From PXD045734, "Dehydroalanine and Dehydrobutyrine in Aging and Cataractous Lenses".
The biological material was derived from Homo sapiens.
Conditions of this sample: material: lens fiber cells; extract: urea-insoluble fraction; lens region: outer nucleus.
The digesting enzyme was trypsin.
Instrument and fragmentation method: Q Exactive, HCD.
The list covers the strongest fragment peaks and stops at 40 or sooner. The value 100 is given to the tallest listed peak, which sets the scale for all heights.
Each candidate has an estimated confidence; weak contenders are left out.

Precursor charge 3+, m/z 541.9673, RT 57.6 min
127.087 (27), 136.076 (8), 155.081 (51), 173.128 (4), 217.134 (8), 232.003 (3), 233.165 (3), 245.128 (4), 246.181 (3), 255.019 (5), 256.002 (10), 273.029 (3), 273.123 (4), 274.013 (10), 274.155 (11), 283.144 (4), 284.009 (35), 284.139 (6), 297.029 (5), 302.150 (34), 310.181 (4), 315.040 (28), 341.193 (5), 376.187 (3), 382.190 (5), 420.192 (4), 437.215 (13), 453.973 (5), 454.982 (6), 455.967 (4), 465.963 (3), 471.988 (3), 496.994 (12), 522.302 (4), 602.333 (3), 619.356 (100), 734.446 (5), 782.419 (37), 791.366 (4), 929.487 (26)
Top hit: unknown